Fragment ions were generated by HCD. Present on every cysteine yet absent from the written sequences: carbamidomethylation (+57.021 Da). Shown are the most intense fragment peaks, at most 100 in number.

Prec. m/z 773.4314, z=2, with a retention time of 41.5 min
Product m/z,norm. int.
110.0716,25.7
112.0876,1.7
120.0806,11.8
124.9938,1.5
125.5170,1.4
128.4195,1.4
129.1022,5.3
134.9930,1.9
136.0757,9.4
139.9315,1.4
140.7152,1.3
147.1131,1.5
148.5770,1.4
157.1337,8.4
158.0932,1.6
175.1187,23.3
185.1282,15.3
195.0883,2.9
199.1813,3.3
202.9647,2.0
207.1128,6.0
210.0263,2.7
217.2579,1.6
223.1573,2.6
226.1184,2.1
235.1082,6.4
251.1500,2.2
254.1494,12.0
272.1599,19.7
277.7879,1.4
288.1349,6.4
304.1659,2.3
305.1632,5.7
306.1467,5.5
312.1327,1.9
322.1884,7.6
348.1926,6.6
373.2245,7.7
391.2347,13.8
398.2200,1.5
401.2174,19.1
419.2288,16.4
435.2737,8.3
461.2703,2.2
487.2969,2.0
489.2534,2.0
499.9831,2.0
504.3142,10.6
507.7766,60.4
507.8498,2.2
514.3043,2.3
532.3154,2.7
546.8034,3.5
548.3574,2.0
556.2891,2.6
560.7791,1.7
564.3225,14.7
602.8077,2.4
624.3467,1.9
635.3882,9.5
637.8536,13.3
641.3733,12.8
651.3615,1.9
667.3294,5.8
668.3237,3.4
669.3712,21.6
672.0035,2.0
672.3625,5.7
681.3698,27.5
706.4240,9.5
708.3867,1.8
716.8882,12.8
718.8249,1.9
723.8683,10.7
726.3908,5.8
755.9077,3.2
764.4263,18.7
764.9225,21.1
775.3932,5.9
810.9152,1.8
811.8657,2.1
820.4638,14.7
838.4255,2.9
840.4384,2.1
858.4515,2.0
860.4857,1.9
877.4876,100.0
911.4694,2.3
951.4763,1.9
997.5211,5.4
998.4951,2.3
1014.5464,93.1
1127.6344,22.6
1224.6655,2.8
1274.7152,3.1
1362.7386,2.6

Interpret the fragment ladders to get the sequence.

Converting the precursor at m/z 773.4314 (2+) to neutral mass gives 1544.848 Da.

y ions: C-terminus first, starting mass water plus a proton (19.018):
y1 175.1187: +156.1009 = R
y2 322.1884: +147.0697 = F
y3 435.2737: +113.0853 = L/I
y4 548.3574: +113.0837 = L/I
y5 635.3882: +87.0308 = S
y6 706.4240: +71.0358 = A
y7 820.4638: +114.0398 = N
y8 877.4876: +57.0238 = G
y9 1014.5464: +137.0588 = H
y10 1127.6344: +113.0880 = L/I
y11 1274.7152: +147.0808 = F
Step from the final y ion to the whole peptide (MH+): 271.14 = a gap that fits D + R (order open)

b ions: N-terminus first, starting mass one proton (1.007):
b2 185.1282: +184.1209 = a gap that fits A + L/I (order open)
b3 272.1599: +87.0317 = S
b4 419.2288: +147.0689 = F
b5 532.3154: +113.0866 = L/I
b6 669.3712: +137.0558 = H
b7 726.3908: +57.0196 = G
b8 840.4384: +114.0476 = N
b9 911.4694: +71.0310 = A
b10 998.4951: +87.0257 = S
b12 1224.6655: +226.1704 = a mass that would fit L/I + L/I
Step from the final b ion to the whole peptide (MH+ - H2O): 303.18 = a gap that fits F + R (order open)

That gives (184.1209 Da)SFLHGNASLLFR; these steps do not settle the rest. I and L are not distinguished.

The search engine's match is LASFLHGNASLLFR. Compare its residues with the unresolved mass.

184.1209 Da is LA, whose residues add up to 184.121.
The peptide's calculated mass is 1544.846 Da.

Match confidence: confident, 99%
Fragment assignments:
110.07	Imm-H
112.09	Imm-R-NH3
120.08	Imm-F
157.13	a(2)
158.09	y(1)-NH3
175.12	y(1)
185.13	b(2)
195.09	int HG
207.11	int SF-CO
223.16	int LH-CO
235.11	int SF
251.15	int LH
254.15	b(3)-H2O
272.16	b(3)
288.13	int ASF-H2O
305.16	y(2)-NH3
306.15	int ASF
322.19	y(2)
348.19	int SFL
391.23	a(4)
398.22	int FLH
401.22	b(4)-H2O
419.23	b(4)
435.27	y(3)
504.31	a(5)
507.78	y(9)^2
514.30	b(5)-H2O
532.32	b(5)
548.36	y(4)
556.29	b(11)^2
564.32	y(10)^2
635.39	y(5)
637.85	y(11)^2
641.37	a(6)
651.36	b(6)-H2O
669.37	b(6)
672.36	y(12)-H2O^2
681.37	y(12)^2
706.42	y(6)
708.39	b(7)-H2O
716.89	y(13)^2
726.39	b(7)
764.43	p-H2O^2
764.92	p-NH3^2
820.46	y(7)
840.44	b(8)
877.49	y(8)
911.47	b(9)
997.52	y(9)-NH3
998.50	b(10)
1014.55	y(9)
1127.63	y(10)
1224.67	b(12)
1274.72	y(11)